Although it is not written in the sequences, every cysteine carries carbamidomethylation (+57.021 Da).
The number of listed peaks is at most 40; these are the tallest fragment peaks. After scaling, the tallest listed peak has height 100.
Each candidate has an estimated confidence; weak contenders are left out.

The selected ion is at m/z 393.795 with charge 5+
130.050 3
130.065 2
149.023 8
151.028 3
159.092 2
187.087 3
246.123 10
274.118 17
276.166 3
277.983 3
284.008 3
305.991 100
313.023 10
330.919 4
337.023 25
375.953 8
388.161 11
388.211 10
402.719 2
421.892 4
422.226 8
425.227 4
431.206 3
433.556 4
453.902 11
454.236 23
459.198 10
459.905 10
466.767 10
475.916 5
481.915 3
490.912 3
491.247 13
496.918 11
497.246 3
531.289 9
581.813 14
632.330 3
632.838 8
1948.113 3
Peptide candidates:
1. SWNAENTTEKKRDETR (99%)
Mods: none; Elemental formula: C80H129N27O31; Calculated monoisotopic mass: 1963.9348 Da; Matched intensity: 30%; Bonds covered: 10 of 15; Organism: Homo sapiens; Precursor neutral mass: 1963.939 Da; Stretches of unproven order: S1-W2, K11-E14, T15-R16
Peak identities: 276.166 is y2 | 402.719 is y6^2 | 466.767 is y7^2 | 531.289 is y8^2 | 581.813 is y9^2 | 388.211 is y9^3 | 632.330 is y10^2 | 421.892 is y10^3 | 459.905 is y11^3 | 274.118 is b2 | 388.161 is b3 | 459.198 is b4 | 246.123 is a2 | 431.206 is a4 | 159.092 is W immonium

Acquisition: The sample originates from Homo sapiens. Protein digestion was performed with trypsin. The fragmentation method was HCD.